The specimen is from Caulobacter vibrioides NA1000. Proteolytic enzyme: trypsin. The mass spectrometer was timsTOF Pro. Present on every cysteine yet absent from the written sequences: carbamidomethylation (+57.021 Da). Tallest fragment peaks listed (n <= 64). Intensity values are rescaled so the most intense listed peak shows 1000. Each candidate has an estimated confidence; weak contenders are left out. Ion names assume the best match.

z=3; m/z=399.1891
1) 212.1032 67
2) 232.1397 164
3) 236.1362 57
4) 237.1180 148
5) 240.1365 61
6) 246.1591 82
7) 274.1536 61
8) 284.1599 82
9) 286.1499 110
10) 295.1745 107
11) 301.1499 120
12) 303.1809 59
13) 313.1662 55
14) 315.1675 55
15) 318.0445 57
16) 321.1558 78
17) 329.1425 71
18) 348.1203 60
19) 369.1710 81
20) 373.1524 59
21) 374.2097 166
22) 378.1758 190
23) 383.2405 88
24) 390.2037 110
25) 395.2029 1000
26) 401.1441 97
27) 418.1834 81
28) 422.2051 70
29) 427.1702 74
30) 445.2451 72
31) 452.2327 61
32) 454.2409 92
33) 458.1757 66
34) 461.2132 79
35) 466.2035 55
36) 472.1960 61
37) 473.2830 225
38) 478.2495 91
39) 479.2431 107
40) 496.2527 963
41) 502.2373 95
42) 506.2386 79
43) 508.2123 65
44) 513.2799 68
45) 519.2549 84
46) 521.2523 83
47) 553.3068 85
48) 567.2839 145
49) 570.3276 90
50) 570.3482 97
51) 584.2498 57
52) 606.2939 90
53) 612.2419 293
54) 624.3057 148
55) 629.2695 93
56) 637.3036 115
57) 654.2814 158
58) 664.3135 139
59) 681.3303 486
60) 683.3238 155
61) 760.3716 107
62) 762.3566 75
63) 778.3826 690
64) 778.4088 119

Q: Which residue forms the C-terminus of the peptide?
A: Residue: arginine (R).

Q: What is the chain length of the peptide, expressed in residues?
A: Residues: 11.

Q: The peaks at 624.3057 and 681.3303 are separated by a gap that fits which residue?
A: A gap of 57.0246 fits glycine (G), residue mass 57.0215.

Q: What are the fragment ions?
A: 395.20: y3; 496.25: y4; 778.38: y8; 681.33: y7; 612.24: b6-NH3; 378.18: y3-NH3; 232.14: y2; 624.31: y6; 567.28: y5; 760.37: y8-H2O; 401.14: b3-NH3; 629.27: b6; 606.29: y6-H2O; 212.10: int PGG

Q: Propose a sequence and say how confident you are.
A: CEKPGGATYGR 99%

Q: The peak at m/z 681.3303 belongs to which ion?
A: The peak at m/z 681.3303 is assigned to y7, which represents the last 7 residues (GGATYGR), charge 1+.

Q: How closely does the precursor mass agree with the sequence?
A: The calculated m/z comes out at 399.1890, for an error of +0.3 ppm.